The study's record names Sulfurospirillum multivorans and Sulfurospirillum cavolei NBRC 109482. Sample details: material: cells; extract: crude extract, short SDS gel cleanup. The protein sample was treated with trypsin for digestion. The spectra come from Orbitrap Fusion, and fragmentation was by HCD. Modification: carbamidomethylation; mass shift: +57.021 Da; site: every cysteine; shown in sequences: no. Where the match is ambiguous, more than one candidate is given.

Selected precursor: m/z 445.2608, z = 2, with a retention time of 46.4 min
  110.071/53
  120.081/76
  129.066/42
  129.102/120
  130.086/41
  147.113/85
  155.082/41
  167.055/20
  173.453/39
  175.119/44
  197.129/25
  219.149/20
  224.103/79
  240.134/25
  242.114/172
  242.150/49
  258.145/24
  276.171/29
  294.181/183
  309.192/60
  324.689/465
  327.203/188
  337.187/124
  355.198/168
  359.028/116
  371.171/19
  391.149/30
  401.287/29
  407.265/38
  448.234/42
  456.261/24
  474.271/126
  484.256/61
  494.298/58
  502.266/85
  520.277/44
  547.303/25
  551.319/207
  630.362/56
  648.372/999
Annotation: 147.113: y1 +K, 294.181: y2 +F, 407.265: y3 +I, 494.298: y4 +S, 551.319: y5 +G, 648.372: y6 +P, 324.689: y6 2+, 129.066: b2 +AG, 242.150: b3 +I, 129.102: y1-H2O, 130.086: y1-NH3, 276.171: y2-H2O, 630.362: y6-H2O, 155.082: internal PG, 224.103: internal PGS-H2O, 240.134: internal GSI-H2O, 242.114: internal PGS, 258.145: internal GSI, 355.198: internal IPGS, 502.266: internal PGSIF, 120.081: imm F
Proposed peptide: AGIPGSIFK
Posterior probability: 0.70
Could also be: AGLPGSIFK [0.30]
Mass alone cannot separate the I and L versions.